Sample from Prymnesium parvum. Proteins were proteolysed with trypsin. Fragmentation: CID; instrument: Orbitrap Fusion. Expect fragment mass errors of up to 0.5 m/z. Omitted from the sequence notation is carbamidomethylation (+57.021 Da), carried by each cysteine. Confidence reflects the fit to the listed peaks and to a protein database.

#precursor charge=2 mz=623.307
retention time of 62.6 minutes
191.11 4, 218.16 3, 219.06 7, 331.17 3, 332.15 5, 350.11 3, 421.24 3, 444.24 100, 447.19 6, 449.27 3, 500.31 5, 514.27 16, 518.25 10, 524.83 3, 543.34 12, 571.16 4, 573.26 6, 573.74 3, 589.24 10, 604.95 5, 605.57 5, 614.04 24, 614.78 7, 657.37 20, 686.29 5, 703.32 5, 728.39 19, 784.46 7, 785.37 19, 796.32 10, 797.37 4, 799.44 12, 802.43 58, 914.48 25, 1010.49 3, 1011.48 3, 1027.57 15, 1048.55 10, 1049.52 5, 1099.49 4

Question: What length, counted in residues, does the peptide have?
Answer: It contains 12 residues.

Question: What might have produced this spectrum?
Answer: SMLDAANVPEAK [99%]

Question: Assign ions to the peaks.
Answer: y2 (218.16) | y4 (444.24) | y5 (543.34) | y6 (657.37) | y7 (728.39) | y8 (799.44) | y9 (914.48) | y10 (1027.57) | y10(2+) (514.27) | b2 (219.06) | b3 (332.15) | b4 (447.19) | b5 (518.25) | b6 (589.24) | b7 (703.32) | b8 (802.43) | b11 (1099.49) | b5-H2O (500.31) | b7-NH3 (686.29) | b8-H2O (784.46) | b8-NH3 (785.37) | a2 (191.11) | parent-H2O(2+) (614.04)